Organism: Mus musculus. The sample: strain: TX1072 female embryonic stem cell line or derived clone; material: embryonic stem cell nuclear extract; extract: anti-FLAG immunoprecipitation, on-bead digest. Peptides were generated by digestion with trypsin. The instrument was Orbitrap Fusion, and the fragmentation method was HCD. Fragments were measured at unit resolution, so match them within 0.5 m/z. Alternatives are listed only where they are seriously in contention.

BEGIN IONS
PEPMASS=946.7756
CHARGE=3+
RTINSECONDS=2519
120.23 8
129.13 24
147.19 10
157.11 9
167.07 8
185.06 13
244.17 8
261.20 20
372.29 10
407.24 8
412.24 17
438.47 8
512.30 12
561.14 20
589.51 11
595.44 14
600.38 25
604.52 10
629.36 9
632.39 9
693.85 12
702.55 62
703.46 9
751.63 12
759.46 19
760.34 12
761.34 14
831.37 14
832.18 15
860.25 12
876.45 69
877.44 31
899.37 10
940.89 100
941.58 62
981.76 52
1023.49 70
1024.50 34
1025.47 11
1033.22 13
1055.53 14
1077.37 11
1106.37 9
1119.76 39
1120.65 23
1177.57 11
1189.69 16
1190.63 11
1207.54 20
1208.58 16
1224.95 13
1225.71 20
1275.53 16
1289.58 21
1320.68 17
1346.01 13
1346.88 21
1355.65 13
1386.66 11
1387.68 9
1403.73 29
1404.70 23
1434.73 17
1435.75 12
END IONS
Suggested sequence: RQFEAEDFPSLNPEYEREPNQNK via the M+1 peak
Confidence in the match: 65%
Lower-ranked matches: RQFEAEDFPSLN[Deamidated]PEYEREPNQNK (25%)
Either deamidation, or the instrument picked a heavier isotope.
Neutral mass: 2837.305 Da (M+1 peak)
Peak identities (first sequence): immonium F 120.23, a1 or y1-H2O 129.13, y1 147.19, y2-NH3 244.17, y2 261.20, y3-NH3 372.29, b8++ 512.30, y9++ 589.51, y5 600.38, b10++ 604.52, b5 632.39, y11++ 702.55, y12++ 759.46, b6 761.34, b14++ 831.37, b7 876.45, b7 isotope 877.44, parent-H2O+++ 940.89, y16++ 981.76, b8 1023.49, b8 isotope 1024.50, b18++ 1119.76, y9 1177.57, b10 1207.54, b10 isotope 1208.58, b21++ or y10-NH3 1289.58, b11 1320.68, b22++ 1346.01, y11-NH3 1386.66, y11-NH3 isotope 1387.68, y11 1403.73, y11 isotope 1404.70, b12 1434.73, b12 isotope 1435.75